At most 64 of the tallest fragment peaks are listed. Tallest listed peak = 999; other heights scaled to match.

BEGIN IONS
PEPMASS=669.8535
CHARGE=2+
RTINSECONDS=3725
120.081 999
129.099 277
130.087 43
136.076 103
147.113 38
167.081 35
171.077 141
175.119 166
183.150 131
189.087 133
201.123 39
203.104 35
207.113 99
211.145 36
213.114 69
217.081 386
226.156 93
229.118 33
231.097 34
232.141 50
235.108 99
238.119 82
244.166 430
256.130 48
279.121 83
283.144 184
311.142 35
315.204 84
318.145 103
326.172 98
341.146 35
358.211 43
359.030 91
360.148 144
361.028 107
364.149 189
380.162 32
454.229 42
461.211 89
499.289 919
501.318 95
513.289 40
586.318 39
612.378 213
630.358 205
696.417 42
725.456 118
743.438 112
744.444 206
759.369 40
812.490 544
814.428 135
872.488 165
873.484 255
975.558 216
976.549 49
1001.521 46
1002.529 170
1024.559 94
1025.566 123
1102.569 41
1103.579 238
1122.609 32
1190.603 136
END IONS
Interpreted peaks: 147.11: y1 +K | 244.17: y2 +P | 315.20: y3 +A | 499.29: y5 +PS | 612.38: y6 +I | 725.46: y7 +L | 812.49: y8 +S | 975.56: y9 +Y | 1122.61: y10 +F | 217.08: b2 +TD | 364.15: b3 +F | 130.09: y1-NH3 | 226.16: y2-H2O | 189.09: a2 | 183.15: internal-IP-CO | 201.12: internal-SL | 211.15: internal-IP | 238.12: internal-PSA-H2O | 256.13: internal-PSA | 283.14: internal-FY-CO | 311.14: internal-FY | 120.08: immonium F | 136.08: immonium Y
Matches:
- TDFYSLIPSAPK: near certain, 99%
Modified residues: none
Matched intensity: 55%
Bond coverage: 9 of 11
Protein: Isocitrate lyase (aceA, Q57BR0)
Taxon: Brucella abortus
Precursor neutral mass: 1337.692 Da
Residues whose order the peaks leave open: T1-D2, P8-S9

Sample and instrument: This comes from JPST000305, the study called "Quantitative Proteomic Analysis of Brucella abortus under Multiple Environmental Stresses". Species: Brucella abortus. Sample details: strain: 104-M; material: cells. Peptides were produced with trypsin as the protease. Run on Q Exactive.